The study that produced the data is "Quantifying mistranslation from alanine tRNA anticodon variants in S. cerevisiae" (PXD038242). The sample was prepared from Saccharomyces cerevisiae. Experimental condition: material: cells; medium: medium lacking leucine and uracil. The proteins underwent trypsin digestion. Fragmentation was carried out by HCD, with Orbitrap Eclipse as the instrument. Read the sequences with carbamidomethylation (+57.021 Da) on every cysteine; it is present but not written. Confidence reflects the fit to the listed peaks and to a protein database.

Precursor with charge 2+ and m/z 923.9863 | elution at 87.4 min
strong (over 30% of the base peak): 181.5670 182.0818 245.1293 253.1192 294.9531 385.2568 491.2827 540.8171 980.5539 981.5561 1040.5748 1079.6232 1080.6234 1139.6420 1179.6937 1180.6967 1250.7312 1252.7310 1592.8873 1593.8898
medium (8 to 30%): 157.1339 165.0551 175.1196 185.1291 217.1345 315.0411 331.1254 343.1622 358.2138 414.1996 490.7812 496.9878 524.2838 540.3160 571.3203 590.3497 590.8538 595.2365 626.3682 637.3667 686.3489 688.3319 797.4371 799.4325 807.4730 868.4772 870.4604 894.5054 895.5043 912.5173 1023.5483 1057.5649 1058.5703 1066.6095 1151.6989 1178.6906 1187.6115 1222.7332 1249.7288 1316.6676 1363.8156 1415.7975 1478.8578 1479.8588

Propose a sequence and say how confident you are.
SSEQYLVQLIDADPLR [99%]

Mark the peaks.
- 1252.73: y11+
- 385.26: y3+
- 1139.64: y10+
- 1040.57: y9+
- 912.52: y8+
- 799.43: y7+
- 686.35: y6+
- 571.32: y5+
- 894.51: y8-H2O+
- 1415.80: y12+
- 175.12: y1+
- 1023.55: y9-NH3+
- 595.24: b5+

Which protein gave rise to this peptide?
Geranylgeranyl transferase type-2 subunit alpha (BET4, Q00618), residues 300 to 315.

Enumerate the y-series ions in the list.
y1, y3, y5, y6, y7, y8, y9, y10, y11 and y12.